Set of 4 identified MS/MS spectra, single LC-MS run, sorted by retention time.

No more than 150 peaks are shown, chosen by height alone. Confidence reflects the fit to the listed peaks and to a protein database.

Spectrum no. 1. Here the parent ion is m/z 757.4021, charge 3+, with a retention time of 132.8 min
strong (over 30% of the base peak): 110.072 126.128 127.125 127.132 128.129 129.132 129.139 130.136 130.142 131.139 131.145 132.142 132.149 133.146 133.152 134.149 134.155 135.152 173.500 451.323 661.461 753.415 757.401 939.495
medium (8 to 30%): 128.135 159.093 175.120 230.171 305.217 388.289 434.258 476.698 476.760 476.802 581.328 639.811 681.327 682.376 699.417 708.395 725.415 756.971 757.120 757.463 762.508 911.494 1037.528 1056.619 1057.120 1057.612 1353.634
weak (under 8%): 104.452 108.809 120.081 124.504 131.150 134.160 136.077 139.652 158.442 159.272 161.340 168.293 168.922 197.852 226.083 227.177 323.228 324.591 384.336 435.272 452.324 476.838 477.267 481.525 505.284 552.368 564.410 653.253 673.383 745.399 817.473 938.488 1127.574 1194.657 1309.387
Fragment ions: y1 +K[TMTpro] (451.323), y2 +L (564.410), y3 +P (661.461), y4 +T (762.508), y8 (1194.657), b1 +[TMTpro]-E (434.258), b2 +F (581.328), b3 +T (682.376), b4 +A (753.415), b5 +W (939.495), b8++ +HSD (639.811), b9-H2O++ (681.327), a4 (725.415), a5 (911.494), imm. H (110.072), imm. F (120.081), imm. W (159.093), cleaved tag (305.217), tag reporter (126.128), tag reporter (127.125), tag reporter (127.132), tag reporter (128.129), tag reporter (128.135), tag reporter (129.132), tag reporter (129.139), tag reporter (130.136), tag reporter (130.142), tag reporter (131.139), tag reporter (131.145), tag reporter (131.150), tag reporter (132.142), tag reporter (132.149), tag reporter (133.146), tag reporter (133.152), tag reporter (134.149), tag reporter (134.155), tag reporter (134.160), tag reporter (135.152), y1 iso1 (452.324)
Candidates, best first:
- [TMTpro]-EFTAWHSDTETPLK[TMTpro] | very high
Chemical formula: C91[13C]14H158N20[15N]4O31; Calculated monoisotopic mass: 2269.1876 Da; Intensity explained: 69%; Bond coverage: 11 of 13

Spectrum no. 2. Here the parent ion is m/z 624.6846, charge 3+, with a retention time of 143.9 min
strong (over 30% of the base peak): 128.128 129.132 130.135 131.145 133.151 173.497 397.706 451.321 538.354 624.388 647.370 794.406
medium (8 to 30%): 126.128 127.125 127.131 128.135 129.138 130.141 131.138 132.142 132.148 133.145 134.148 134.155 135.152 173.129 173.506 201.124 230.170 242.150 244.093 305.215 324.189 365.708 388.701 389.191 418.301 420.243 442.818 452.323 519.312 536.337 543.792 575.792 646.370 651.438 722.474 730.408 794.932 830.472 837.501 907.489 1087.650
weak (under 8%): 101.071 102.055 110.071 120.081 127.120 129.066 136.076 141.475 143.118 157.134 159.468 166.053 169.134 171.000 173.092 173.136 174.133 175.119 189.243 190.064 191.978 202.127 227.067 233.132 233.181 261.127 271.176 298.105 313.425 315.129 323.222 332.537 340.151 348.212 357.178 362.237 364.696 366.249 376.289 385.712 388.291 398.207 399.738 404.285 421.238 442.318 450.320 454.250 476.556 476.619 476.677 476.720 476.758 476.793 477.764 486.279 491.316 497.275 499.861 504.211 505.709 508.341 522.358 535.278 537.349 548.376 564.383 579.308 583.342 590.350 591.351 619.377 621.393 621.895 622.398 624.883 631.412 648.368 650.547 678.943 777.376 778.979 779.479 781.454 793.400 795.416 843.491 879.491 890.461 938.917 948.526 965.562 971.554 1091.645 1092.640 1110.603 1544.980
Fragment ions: y1 +K[TMTpro] (451.321), y2 +S (538.354), y3 +I (651.438), y4 +A (722.474), y5 +D (837.501), y6 +Q (965.562), b1 +[TMTpro]-D (420.243), b2 +V (519.312), b3 +Q (647.370), b4 +M[Oxidation] (794.406), b5 +L (907.489), y6-NH3 (948.526), b4-CH4SO (730.408), b4-NH3 (777.376), b5-CH4SO (843.491), b5-NH3 (890.461), b6-CH4SO (971.554), a2 (491.316), a3 (619.377), a5 (879.491), internal-IS-CO (173.129), internal-IS (201.124), internal-M[Oxidation]L-CO (233.132), internal-LQ (242.150), internal-QD (244.093), internal-M[Oxidation]L (261.127), internal-QDA (315.129), internal-LQD (357.178), internal-M[Oxidation]LQD (504.211), imm. Q (101.071), cleaved tag (305.215), tag reporter (126.128), tag reporter (127.120), tag reporter (127.125), tag reporter (127.131), tag reporter (128.128), tag reporter (128.135), tag reporter (129.132), tag reporter (129.138), tag reporter (130.135), tag reporter (130.141), tag reporter (131.138), tag reporter (131.145), tag reporter (132.142), tag reporter (132.148), tag reporter (133.145), tag reporter (133.151), tag reporter (134.148), tag reporter (134.155), tag reporter (135.152), internal-IS iso1 (202.127), y1 iso1 (452.323), b3 iso1 (648.368), b4 iso1 (795.416)
Candidates, best first:
- [TMTpro]-DVQM[Oxidation]LQDAISK[TMTpro] | very high
Chemical formula: C68[13C]14H140N16[15N]4O26S; Calculated monoisotopic mass: 1871.0319 Da; Intensity explained: 62%; Bond coverage: 10 of 10

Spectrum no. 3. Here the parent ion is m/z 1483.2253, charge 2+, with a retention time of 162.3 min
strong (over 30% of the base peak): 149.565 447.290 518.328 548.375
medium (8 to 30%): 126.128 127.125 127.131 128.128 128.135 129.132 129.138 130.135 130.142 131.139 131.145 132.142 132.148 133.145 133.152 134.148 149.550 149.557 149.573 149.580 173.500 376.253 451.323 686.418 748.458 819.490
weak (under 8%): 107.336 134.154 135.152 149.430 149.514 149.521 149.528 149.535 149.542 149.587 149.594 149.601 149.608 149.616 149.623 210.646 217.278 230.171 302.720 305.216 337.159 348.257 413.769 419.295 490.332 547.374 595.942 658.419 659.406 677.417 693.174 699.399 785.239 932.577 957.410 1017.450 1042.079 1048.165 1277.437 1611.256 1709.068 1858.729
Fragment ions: y1 +K[TMTpro] (451.323), y2 +P (548.375), y3 +E (677.417), y4 +A (748.458), y5 +A (819.490), y6 +L (932.577), b1 +[TMTpro]-A (376.253), b2 +A (447.290), b3 +A (518.328), b5 +PA (686.418), y3-H2O (659.406), a1 (348.257), a2 (419.295), a3 (490.332), a5 (658.419), cleaved tag (305.216), tag reporter (126.128), tag reporter (127.125), tag reporter (127.131), tag reporter (128.128), tag reporter (128.135), tag reporter (129.132), tag reporter (129.138), tag reporter (130.135), tag reporter (130.142), tag reporter (131.139), tag reporter (131.145), tag reporter (132.142), tag reporter (132.148), tag reporter (133.145), tag reporter (133.152), tag reporter (134.148), tag reporter (134.154), tag reporter (135.152)
Candidates, best first:
- [TMTpro]-AAAPAPEEEMDEC[Carbamidomethyl]EQALAAEPK[TMTpro] | high
Chemical formula: C113[13C]14H203N27[15N]4O45S2; Calculated monoisotopic mass: 2964.4342 Da; Intensity explained: 68%; Bond coverage: 10 of 21

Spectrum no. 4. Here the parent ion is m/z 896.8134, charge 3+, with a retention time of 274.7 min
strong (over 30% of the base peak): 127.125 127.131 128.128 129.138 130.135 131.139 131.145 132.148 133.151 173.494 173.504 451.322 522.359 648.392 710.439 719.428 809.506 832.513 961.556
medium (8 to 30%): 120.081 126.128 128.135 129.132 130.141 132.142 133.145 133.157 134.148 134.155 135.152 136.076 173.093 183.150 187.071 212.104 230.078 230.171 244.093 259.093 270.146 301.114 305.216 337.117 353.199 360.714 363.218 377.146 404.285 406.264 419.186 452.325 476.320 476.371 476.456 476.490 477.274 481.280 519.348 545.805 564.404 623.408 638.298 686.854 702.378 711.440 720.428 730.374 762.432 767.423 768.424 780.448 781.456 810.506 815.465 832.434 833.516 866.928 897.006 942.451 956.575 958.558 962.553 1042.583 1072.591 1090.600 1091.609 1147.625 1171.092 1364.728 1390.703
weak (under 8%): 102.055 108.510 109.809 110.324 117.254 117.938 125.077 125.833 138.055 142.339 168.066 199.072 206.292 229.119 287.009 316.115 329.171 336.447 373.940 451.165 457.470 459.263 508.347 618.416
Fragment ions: y1 +K[TMTpro] (451.322), y2 +A (522.359), y3 +T (623.408), y4 +S (710.439), y5 +V (809.506), y6 +F (956.575), b1 +[TMTpro]-T (406.264), b2 +L (519.348), b3 +E (648.392), b4 +A (719.428), b5 +L (832.513), b6 +E (961.556), b7 +E (1090.600), b8 +G (1147.625), b11 +GGE (1390.703), b7-H2O (1072.591), internal-TA (173.093), internal-EG (187.071), internal-ND (230.078), internal-EGG (244.093), internal-EE (259.093), internal-EGGG (301.114), internal-EEG (316.115), internal-NDF (377.146), imm. E (102.055), imm. F (120.081), cleaved tag (305.216), tag reporter (126.128), tag reporter (127.125), tag reporter (127.131), tag reporter (128.128), tag reporter (128.135), tag reporter (129.132), tag reporter (129.138), tag reporter (130.135), tag reporter (130.141), tag reporter (131.139), tag reporter (131.145), tag reporter (132.142), tag reporter (132.148), tag reporter (133.145), tag reporter (133.151), tag reporter (133.157), tag reporter (134.148), tag reporter (134.155), tag reporter (135.152), y1 iso1 (452.325), y4 iso1 (711.440), b4 iso1 (720.428), y5 iso1 (810.506), b5 iso1 (833.516), b6 iso1 (962.553), b7 iso1 (1091.609)
Candidates, best first:
- [TMTpro]-TLEALEEGGGELNDFVSTAK[TMTpro] | very high
Chemical formula: C105[13C]14H192N24[15N]4O41; Calculated monoisotopic mass: 2687.4151 Da; Intensity explained: 67%; Bond coverage: 15 of 19

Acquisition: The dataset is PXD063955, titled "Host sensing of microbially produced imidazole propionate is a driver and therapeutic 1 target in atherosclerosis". The sample comes from Mus musculus. The study tests whether the microbial metabolite imidazole propionate (ImP) drives atherosclerosis through the imidazoline-1 receptor in myeloid cells. Mouse bone marrow-derived macrophages and embryonic fibroblasts were treated in vitro with or without ImP (10 µM), with or without the receptor antagonist AGN192403, for 3 h, then analysed by proteomics and phosphoproteomics. Digestion of the proteins employed trypsin. Instrument = Orbitrap Fusion; fragmentation = HCD.